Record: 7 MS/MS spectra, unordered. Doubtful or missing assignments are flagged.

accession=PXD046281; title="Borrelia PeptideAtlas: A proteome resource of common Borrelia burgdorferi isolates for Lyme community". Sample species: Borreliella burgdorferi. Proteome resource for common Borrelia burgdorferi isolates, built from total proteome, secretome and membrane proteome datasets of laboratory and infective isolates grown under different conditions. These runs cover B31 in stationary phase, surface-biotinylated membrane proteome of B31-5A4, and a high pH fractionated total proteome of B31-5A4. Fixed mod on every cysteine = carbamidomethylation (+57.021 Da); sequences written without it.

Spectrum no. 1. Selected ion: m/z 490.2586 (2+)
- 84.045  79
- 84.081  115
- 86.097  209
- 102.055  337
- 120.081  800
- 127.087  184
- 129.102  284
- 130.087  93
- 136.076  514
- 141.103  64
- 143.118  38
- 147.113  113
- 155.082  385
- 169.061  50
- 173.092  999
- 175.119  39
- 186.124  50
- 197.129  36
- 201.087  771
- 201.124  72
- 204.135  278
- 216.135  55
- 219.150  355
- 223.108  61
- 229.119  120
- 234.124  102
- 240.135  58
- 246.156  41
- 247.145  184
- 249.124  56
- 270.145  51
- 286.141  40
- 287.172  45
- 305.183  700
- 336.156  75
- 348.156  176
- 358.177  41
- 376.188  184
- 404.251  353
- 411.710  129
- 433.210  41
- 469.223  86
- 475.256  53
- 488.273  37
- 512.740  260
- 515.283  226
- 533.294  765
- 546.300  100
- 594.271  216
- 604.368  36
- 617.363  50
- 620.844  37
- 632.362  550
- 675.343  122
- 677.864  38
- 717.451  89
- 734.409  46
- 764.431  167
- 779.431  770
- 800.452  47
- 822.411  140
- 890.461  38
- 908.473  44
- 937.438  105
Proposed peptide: unidentified

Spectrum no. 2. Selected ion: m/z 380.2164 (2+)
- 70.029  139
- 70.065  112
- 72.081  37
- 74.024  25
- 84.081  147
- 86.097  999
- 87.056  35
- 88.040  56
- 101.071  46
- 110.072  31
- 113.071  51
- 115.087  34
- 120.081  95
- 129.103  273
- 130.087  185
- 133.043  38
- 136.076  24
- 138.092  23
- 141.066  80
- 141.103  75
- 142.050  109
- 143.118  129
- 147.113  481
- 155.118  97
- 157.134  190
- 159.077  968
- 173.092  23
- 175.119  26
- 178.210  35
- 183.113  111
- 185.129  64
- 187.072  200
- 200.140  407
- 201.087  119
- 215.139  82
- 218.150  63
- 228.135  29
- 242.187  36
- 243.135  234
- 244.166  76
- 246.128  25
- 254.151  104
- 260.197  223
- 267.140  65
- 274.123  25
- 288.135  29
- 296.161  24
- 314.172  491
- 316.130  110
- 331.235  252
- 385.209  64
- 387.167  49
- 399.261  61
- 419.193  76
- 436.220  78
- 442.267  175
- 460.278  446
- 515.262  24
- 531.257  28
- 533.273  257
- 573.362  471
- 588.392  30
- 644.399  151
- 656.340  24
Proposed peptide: N[+0.9840]AIEAIK 99%
Chemical formula: C33H58N8O12
Peak assignments: 84.081 = Imm-K-NH3, 86.097 = Imm-L/I, 88.040 = a1, 129.103 = y1-H2O, 130.087 = y1-NH3, 147.113 = y1, 157.134 = int(AI-CO), 159.077 = a2, 173.092 = int(EA-CO), 185.129 = int(AI), 187.072 = b2, 201.087 = int(EA), 215.139 = int(IE-CO), 242.187 = y2-H2O, 243.135 = int(IE), 260.197 = y2, 296.161 = int(AIE-H2O), 314.172 = int(AIE), 331.235 = y3, 385.209 = int(AIEA), 442.267 = y4-H2O, 460.278 = y4, 573.362 = y5, 644.399 = y6

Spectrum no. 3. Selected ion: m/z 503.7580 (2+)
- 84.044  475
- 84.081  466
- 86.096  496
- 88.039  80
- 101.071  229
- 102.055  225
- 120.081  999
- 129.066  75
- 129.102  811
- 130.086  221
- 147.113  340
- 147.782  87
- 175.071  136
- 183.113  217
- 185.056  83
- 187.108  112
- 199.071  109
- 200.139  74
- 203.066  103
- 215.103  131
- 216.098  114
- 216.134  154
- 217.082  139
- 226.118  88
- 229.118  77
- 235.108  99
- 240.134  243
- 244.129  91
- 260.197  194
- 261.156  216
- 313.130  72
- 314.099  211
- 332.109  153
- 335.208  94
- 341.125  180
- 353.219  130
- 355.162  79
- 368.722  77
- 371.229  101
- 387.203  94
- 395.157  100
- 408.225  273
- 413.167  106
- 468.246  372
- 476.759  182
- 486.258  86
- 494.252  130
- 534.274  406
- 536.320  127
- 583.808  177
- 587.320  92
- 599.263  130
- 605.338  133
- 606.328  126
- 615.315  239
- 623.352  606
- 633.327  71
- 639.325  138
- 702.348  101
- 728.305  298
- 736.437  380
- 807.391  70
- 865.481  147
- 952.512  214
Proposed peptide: KN[+0.9840]FIY[+79.9663]LK 85%
Chemical formula: C46H72N9O14P
Peak assignments: 84.081 = Imm-K-NH3, 86.096 = Imm-L/I, 120.081 = Imm-F, 129.102 = y1-H2O, 130.086 = y1-NH3, 147.113 = y1, 216.134 = a2, 226.118 = b2-H2O, 244.129 = b2, 260.197 = y2, 486.258 = b4-H2O, 599.263 = y4-NH3

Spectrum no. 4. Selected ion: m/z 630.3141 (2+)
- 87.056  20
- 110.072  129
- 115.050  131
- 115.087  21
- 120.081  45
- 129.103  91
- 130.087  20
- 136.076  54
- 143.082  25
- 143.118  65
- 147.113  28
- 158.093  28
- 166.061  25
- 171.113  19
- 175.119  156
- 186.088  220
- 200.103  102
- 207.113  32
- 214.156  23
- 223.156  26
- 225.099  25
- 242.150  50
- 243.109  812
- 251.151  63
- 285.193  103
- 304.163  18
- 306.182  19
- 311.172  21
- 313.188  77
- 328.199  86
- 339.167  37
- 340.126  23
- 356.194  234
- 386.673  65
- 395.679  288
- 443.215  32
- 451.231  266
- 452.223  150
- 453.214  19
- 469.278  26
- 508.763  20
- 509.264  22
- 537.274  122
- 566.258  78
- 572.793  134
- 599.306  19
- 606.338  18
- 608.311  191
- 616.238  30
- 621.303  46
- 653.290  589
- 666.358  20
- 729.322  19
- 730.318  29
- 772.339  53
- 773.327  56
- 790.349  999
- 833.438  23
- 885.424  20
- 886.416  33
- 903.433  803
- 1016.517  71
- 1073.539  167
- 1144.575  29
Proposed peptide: [+42.0106]-AAGIIHSDFER with an M+2 precursor 90%
Chemical formula: C55H84N16O18
Peak assignments: 110.072 = Imm-H, 120.081 = Imm-F, 143.118 = int(GI-CO), 158.093 = y1-NH3, 171.113 = int(GI), 175.119 = y1, 223.156 = int(IH-CO), 225.099 = int(HS), 242.150 = int(AGI), 251.151 = int(IH), 304.163 = y2, 340.126 = int(HSD), 386.673 = y6-H2O^2, 395.679 = y6^2, 443.215 = y7-H2O^2, 451.231 = y3, 452.223 = y7^2, 453.214 = int(IHSD), 508.763 = y8^2, 509.264 = y8^2 iso1, 537.274 = y9^2, 566.258 = y4, 572.793 = y10^2, 653.290 = y5, 772.339 = y6-H2O, 773.327 = y6-NH3, 790.349 = y6, 885.424 = y7-H2O, 886.416 = y7-NH3, 903.433 = y7, 1016.517 = y8, 1073.539 = y9, 1144.575 = y10

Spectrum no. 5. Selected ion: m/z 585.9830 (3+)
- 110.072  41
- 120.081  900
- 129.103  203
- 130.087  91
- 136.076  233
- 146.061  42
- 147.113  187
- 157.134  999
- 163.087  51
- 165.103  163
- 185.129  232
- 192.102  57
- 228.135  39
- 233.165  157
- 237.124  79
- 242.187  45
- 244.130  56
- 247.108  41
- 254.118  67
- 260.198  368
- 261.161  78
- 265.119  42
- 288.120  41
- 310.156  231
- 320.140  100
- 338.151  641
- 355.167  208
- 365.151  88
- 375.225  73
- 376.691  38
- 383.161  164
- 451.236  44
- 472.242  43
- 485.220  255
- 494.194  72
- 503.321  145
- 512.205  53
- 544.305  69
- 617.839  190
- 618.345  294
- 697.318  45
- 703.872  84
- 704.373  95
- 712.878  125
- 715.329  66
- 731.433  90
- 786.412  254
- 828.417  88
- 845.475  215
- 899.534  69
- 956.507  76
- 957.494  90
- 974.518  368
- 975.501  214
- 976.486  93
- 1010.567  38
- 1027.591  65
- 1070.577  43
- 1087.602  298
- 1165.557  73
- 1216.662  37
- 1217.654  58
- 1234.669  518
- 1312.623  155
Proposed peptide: no reliable match

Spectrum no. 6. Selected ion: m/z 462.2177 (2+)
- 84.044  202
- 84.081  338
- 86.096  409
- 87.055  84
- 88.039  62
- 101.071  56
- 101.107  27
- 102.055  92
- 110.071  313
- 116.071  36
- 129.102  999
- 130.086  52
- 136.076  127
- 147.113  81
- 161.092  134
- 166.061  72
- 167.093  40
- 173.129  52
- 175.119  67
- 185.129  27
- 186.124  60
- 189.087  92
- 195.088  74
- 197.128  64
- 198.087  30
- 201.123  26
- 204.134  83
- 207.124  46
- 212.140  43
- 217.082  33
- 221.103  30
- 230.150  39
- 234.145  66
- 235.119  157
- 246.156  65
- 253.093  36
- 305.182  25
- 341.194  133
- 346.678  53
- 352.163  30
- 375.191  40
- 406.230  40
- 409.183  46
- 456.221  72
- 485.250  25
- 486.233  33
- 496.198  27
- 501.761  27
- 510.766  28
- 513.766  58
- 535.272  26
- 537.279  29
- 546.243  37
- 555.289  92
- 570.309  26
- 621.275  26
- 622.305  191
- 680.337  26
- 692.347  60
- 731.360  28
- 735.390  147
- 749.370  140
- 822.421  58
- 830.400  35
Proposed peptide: [+42.0106]-MGHVDHGK with an M+1 precursor 99%
Chemical formula: C38H59N13O12S
Peak assignments: 84.081 = Imm-K-NH3, 88.039 = Imm-D, 101.107 = Imm-K, 110.071 = Imm-H, 129.102 = y1-H2O, 130.086 = y1-NH3, 147.113 = y1, 186.124 = y2-H2O, 204.134 = y2, 341.194 = y3, 346.678 = y6^2, 352.163 = int(HVD), 375.191 = y7^2, 409.183 = int(GHVD), 456.221 = y4, 537.279 = y5-H2O, 555.289 = y5, 692.347 = y6, 731.360 = y7-H2O, 749.370 = y7

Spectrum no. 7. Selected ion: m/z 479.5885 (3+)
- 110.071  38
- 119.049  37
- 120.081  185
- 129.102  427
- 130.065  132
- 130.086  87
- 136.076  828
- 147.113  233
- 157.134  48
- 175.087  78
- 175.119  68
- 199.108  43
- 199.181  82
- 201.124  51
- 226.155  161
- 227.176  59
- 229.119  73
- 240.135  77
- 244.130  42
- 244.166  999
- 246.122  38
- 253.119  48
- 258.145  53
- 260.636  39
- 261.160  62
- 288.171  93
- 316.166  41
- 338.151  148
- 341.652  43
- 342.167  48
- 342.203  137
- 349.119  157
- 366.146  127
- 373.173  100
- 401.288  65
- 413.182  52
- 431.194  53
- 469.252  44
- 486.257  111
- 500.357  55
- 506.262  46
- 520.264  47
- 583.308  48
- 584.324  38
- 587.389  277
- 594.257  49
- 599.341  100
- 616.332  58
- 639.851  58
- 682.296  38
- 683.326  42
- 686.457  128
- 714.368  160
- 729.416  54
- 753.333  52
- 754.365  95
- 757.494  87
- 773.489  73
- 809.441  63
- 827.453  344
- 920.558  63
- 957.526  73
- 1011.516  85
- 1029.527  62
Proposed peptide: YW[+15.9949]LDIIEKDPK with an M+1 precursor 99%
Chemical formula: C68H102N14O20
Peak assignments: 129.102 = y1-H2O, 130.086 = y1-NH3, 136.076 = Imm-Y, 147.113 = y1, 226.155 = y2-H2O, 244.166 = y2, 338.151 = a2, 342.167 = y3-NH3, 342.203 = int(LDI), 366.146 = b2, 373.173 = int(EKD), 431.194 = int(W[+15.9949]LD), 486.257 = int(IEKD), 594.257 = b4, 616.332 = y5, 729.416 = y6, 957.526 = y8